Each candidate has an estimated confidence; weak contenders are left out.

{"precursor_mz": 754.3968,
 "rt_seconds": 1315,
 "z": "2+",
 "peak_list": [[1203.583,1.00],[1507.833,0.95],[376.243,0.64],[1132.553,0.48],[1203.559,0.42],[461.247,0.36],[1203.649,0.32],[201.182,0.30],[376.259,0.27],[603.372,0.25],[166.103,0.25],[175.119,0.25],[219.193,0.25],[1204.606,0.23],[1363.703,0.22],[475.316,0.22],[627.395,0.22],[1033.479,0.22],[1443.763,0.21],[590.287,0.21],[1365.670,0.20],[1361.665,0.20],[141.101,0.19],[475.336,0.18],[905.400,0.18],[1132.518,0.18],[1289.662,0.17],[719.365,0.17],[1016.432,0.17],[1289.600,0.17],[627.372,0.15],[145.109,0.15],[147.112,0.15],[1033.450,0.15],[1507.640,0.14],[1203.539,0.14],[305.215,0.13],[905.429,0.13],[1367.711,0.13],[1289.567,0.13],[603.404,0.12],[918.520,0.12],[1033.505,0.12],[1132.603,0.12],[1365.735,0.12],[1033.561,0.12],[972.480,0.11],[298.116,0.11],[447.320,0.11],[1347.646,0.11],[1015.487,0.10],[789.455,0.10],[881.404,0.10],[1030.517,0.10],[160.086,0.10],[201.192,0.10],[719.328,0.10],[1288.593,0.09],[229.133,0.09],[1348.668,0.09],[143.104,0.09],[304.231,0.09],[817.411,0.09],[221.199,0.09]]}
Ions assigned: y1 +R (175.119), y5 (461.247), y6 +E (590.287), y7 +E (719.328), y8 +W (905.400), y9 +Q (1033.479), y10 +V (1132.553), b1 +[+304.2054]-A (376.243), b2 +V (475.316), b3 +Q (603.372), b4 +W (789.455), y2-NH3 (229.133), y9-NH3 (1016.432), b6-NH3 (1030.517), a2 (447.320)
Likeliest peptide: [+304.2054]-AVQWEEGASAR - 0.99
Elemental formula: C58[13C]7H102N19[15N]O21
Precursor error: +3.8 ppm
Explained intensity: 27%
Cleavages seen: 7 of 10
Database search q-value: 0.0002
Protein match: Endonuclease domain containing 1 (ENDOD1, A0ABI7XBC2)
Position in protein: 295-305
Taxon: Felis catus
Precursor neutral mass: 1506.779 Da
Order not shown by the fragments: G7-A10

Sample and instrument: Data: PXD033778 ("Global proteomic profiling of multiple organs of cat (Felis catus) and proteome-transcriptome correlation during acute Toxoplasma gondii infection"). The biological material was derived from Felis catus. Sample conditions: time: 7 days post-infection. Protease: trypsin. Acquisition instrument: TripleTOF 5600.